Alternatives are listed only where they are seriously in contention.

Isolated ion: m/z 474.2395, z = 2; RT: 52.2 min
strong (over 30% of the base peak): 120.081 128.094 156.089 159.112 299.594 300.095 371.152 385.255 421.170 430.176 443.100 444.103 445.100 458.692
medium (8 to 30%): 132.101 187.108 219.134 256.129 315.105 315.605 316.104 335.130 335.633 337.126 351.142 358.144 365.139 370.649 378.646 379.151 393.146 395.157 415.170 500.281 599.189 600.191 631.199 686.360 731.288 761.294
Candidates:
* FNWDPLR (90%)
Mods: none; Calculated mass: 946.4661 Da; Error: -1.7 ppm; Intensity explained: 12%; Source protein: Conserved protein (Rv1056, O53404); Neutral mass: 946.464 Da; Order taken from the database: F1-N2, P5-R7
Peak assignments:
120.081: F immonium
385.255: y3
500.281: y4
686.360: y5

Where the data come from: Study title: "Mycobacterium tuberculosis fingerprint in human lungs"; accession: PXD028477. Species in the dataset: Homo sapiens and Mycobacterium tuberculosis H37Rv. Proteins were cut into peptides with trypsin. The instrument in this experiment was Q Exactive HF-X.